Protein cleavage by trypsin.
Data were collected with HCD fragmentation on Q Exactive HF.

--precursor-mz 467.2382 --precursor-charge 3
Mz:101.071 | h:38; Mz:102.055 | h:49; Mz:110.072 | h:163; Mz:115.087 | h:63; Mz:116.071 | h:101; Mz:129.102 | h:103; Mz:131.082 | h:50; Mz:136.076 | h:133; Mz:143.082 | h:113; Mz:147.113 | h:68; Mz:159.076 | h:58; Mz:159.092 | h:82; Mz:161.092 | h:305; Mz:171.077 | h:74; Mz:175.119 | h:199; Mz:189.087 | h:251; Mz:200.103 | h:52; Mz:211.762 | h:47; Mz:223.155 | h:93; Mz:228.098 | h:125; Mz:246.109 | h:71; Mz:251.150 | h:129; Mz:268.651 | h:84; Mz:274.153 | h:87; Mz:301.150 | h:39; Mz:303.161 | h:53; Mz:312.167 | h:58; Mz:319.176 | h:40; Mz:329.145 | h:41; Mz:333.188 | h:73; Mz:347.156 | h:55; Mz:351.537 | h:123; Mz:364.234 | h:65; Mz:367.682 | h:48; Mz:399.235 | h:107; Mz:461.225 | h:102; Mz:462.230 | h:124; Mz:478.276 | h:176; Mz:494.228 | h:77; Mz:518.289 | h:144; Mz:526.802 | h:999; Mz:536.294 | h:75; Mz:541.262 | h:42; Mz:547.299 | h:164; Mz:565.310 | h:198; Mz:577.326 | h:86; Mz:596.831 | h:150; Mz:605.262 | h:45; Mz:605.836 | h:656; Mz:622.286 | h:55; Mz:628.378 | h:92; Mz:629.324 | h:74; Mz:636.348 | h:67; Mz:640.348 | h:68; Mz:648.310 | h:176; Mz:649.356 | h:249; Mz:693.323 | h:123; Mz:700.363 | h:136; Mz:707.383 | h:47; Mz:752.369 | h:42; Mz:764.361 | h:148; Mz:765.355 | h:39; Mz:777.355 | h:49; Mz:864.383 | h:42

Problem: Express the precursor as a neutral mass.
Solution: Neutral mass: 1398.693 Da; formula: (m/z − 1.00728) × 3.

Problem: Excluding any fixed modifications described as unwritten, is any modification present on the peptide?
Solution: The answer is yes: oxidation on M10.

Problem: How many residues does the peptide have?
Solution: It has 13 residues.

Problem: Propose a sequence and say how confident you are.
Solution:
1. HIINSAAAQM(ox)EAK (prob. 99%)

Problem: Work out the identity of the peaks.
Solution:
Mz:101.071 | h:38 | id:imm Q; Mz:102.055 | h:49 | id:imm E; Mz:110.072 | h:163 | id:imm H; Mz:115.087 | h:63 | id:unknown; Mz:116.071 | h:101 | id:unknown; Mz:129.102 | h:103 | id:y(1)-H2O; Mz:131.082 | h:50 | id:unknown; Mz:136.076 | h:133 | id:unknown; Mz:143.082 | h:113 | id:unknown; Mz:147.113 | h:68 | id:y(1); Mz:159.076 | h:58 | id:unknown; Mz:159.092 | h:82 | id:unknown; Mz:161.092 | h:305 | id:unknown; Mz:171.077 | h:74 | id:unknown; Mz:175.119 | h:199 | id:unknown; Mz:189.087 | h:251 | id:unknown; Mz:200.103 | h:52 | id:unknown; Mz:211.762 | h:47 | id:unknown; Mz:223.155 | h:93 | id:a(2); Mz:228.098 | h:125 | id:unknown; Mz:246.109 | h:71 | id:unknown; Mz:251.150 | h:129 | id:b(2); Mz:268.651 | h:84 | id:unknown; Mz:274.153 | h:87 | id:b(5)-H2O²⁺; Mz:301.150 | h:39 | id:int SAAA; Mz:303.161 | h:53 | id:unknown; Mz:312.167 | h:58 | id:unknown; Mz:319.176 | h:40 | id:unknown; Mz:329.145 | h:41 | id:unknown; Mz:333.188 | h:73 | id:unknown; Mz:347.156 | h:55 | id:unknown; Mz:351.537 | h:123 | id:unknown; Mz:364.234 | h:65 | id:b(3); Mz:367.682 | h:48 | id:unknown; Mz:399.235 | h:107 | id:unknown; Mz:461.225 | h:102 | id:unknown; Mz:462.230 | h:124 | id:unknown; Mz:478.276 | h:176 | id:b(4); Mz:494.228 | h:77 | id:y(4); Mz:518.289 | h:144 | id:unknown; Mz:526.802 | h:999 | id:unknown; Mz:536.294 | h:75 | id:unknown; Mz:541.262 | h:42 | id:unknown; Mz:547.299 | h:164 | id:b(5)-H2O; Mz:565.310 | h:198 | id:b(5); Mz:577.326 | h:86 | id:unknown; Mz:596.831 | h:150 | id:unknown; Mz:605.262 | h:45 | id:y(5)-NH3; Mz:605.836 | h:656 | id:unknown; Mz:622.286 | h:55 | id:y(5); Mz:628.378 | h:92 | id:unknown; Mz:629.324 | h:74 | id:y(6)-CH4SO; Mz:636.348 | h:67 | id:b(6); Mz:640.348 | h:68 | id:unknown; Mz:648.310 | h:176 | id:unknown; Mz:649.356 | h:249 | id:unknown; Mz:693.323 | h:123 | id:y(6); Mz:700.363 | h:136 | id:y(7)-CH4SO; Mz:707.383 | h:47 | id:b(7); Mz:752.369 | h:42 | id:unknown; Mz:764.361 | h:148 | id:y(7); Mz:765.355 | h:39 | id:unknown; Mz:777.355 | h:49 | id:unknown; Mz:864.383 | h:42 | id:unknown
Probably mixed in: RLEHSEWESAR (3+, m/z 467.23): y(1) 175.119, y(3) 333.188, b(3) 399.235, y(4) 462.230, b(4) 536.294, y(5) 648.310, b(6) 752.369, y(6) 777.355, y(7) 864.383